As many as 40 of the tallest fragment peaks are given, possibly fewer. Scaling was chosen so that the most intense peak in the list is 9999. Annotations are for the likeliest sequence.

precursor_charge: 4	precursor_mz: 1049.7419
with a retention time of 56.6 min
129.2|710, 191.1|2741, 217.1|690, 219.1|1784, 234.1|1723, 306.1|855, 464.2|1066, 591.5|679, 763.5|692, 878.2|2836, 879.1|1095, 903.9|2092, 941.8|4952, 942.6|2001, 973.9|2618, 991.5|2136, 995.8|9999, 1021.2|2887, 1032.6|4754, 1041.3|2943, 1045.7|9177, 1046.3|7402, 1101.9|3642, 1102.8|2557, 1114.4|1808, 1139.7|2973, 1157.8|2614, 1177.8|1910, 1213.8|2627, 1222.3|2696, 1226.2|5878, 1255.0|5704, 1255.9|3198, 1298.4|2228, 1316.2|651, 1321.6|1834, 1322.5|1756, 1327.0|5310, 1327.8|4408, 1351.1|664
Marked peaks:
234.1 → y2 +SK
464.2 → y4 +TE
763.5 → y7 +VTV
591.5 → y10 2+ +FRD
1021.2 → y18 2+
1114.4 → y20 2+ +SV
1157.8 → y21 2+ +S
1101.9 → y29 3+
1255.0 → y34 3+
1327.0 → y36 3+ +SE
219.1 → b2 +AF
306.1 → b3 +S
129.2 → y1-H2O
217.1 → y2-NH3
191.1 → a2
878.2 → b16 2+ or y8
941.8 → y25 3+ or b17 2+
1177.8 → y31 3+ or b22-NH3 2+
Top candidate: AFSESGSDLHMVINHEQSSVTNTGEEVEFRDVTVTESK
Estimated confidence: probable, 90%
Chemical formula: C176H275N49O68S
Monoisotopic mass: 4194.9288 Da
Mass error: +2.3 ppm
Intensity explained: 36%
Bonds covered: 11 of 37
Source protein: Rho GTPase-activating protein 11A (Arhgap11a, Q80Y19)
Position in protein: 598-635
Order not shown by the fragments: A1-F2, S5-L9, H10-Q17, S19-V20, T21-E28, F29-D31, V32-V34, T35-E36, S37-K38

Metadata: Organism(s): Mus musculus. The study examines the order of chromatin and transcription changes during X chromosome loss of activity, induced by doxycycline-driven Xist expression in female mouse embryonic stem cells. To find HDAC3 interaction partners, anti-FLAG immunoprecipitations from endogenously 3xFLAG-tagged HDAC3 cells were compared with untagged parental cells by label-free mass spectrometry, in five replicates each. Sample conditions: strain: TX1072 female embryonic stem cell line or derived clone; material: embryonic stem cell nuclear extract; extract: anti-FLAG immunoprecipitation, on-bead digest. Proteolysis: trypsin. Instrument used: Orbitrap Fusion. Fragmentation used: HCD. Low-resolution MS/MS; allow 0.5 m/z on fragment masses.